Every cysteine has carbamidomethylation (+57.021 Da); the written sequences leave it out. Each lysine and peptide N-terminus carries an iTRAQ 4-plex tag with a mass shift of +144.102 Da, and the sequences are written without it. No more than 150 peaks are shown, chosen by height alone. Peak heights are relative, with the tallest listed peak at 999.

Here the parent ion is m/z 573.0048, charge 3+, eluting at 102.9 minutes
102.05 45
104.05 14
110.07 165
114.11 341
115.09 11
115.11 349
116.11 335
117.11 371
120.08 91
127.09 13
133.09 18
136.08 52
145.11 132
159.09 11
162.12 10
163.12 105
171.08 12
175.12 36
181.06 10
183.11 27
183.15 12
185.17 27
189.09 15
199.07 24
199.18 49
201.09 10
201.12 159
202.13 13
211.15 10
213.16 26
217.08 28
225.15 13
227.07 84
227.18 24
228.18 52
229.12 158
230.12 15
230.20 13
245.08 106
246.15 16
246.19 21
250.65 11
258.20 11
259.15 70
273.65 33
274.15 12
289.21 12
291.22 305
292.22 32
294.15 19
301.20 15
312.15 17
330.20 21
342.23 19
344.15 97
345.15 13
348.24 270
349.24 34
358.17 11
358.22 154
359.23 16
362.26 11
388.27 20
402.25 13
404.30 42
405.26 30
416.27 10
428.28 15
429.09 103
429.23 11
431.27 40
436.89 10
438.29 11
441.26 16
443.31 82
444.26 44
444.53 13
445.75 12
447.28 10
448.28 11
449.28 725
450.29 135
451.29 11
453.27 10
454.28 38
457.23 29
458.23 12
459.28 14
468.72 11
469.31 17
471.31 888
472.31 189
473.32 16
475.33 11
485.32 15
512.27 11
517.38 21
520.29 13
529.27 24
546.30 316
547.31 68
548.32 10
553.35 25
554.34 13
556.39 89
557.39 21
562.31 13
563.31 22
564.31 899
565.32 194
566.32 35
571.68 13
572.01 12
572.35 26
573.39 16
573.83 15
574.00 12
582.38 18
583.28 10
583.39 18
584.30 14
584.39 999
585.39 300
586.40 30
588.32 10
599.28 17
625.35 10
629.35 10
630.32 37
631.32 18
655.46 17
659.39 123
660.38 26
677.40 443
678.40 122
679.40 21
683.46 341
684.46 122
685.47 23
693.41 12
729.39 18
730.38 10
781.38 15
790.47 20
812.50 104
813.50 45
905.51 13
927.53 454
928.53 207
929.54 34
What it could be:
  NVLIVEDIIDTGK, probability 99%
Elemental formula: C71[13C]6H133N17[15N]2O24 | Calculated monoisotopic mass: 1715.9913 Da | Bond coverage: 12 of 12 | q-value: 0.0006 | Neutral mass: 1715.993 Da | Residues whose order the peaks leave open: none
Peak identities:
102.05,Imm-E
114.11,reporter ion
115.11,reporter ion
116.11,reporter ion
117.11,reporter ion
145.11,whole tag
185.17,int VL-CO
189.09,int DT-CO
199.07,int DT-H2O
199.18,int LI-CO
201.12,int VE-CO
202.13,int VE-CO iso1
213.16,int VL
217.08,int DT
225.15,y(3)(2+)
227.07,int ED-H2O
227.18,int LI
229.12,int VE
245.08,int ED
259.15,b(1)
273.65,y(4)-H2O(2+)
274.15,y(4)-H2O(2+) iso1
291.22,y(1)
292.22,y(1) iso1
330.20,y(5)-H2O(2+)
344.15,int VED
345.15,int VED iso1
348.24,y(2)
349.24,y(2) iso1
358.22,b(2)
359.23,b(2) iso1
431.27,y(3)-H2O
443.31,a(3)
449.28,y(3)
450.29,y(3) iso1
451.29,y(3) iso2
454.28,b(3)-NH3
457.23,int IVED
458.23,int IVED iso1
471.31,b(3)
472.31,b(3) iso1
546.30,y(4)-H2O
547.31,y(4)-H2O iso1
556.39,a(4)
564.31,y(4)
565.32,y(4) iso1
566.32,y(4) iso2
584.39,b(4)
585.39,b(4) iso1
586.40,b(4) iso2
655.46,a(5)
659.39,y(5)-H2O
660.38,y(5)-H2O iso1
677.40,y(5)
678.40,y(5) iso1
679.40,y(5) iso2
683.46,b(5)
684.46,b(5) iso1
685.47,b(5) iso2
790.47,y(6)
812.50,b(6)
813.50,b(6) iso1
905.51,y(7)
927.53,b(7)
928.53,b(7) iso1
929.54,b(7) iso2

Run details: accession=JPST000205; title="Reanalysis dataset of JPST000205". Organism of origin: Homo sapiens. The sample: strain: HCT116; material: cells; health: colorectal cancer; itraq mix: metastatic clone (116, 117) vs non-metastatic parent clone (114, 115). Protease: trypsin. For these measurements the instrument was LTQ Orbitrap Velos.